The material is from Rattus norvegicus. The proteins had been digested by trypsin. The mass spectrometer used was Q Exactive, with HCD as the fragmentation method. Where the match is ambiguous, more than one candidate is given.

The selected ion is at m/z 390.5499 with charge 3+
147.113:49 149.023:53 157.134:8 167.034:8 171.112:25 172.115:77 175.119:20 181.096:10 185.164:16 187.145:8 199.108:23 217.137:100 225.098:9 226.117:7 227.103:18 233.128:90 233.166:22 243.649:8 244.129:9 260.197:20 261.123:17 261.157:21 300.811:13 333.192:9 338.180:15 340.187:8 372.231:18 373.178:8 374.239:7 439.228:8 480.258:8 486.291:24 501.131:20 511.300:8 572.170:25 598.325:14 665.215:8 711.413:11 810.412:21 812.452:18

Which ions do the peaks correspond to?
ion	m/z
y1	147.113
y2	261.157
y3	374.239
y4	511.300
y5	598.325
y6	711.413
y7	812.452
b2	261.123
y2-NH3	244.129
a2	233.128
int. ISH	338.180
int. TISH	439.228

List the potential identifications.
1) PYPTISHINK (0.99)

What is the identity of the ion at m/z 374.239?
m/z 374.239 is labelled y3, which refers to the last 3 residues (INK), charge 1+.

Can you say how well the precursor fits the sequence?
Using the theoretical m/z of 390.5486, one obtains an error of +3.3 ppm.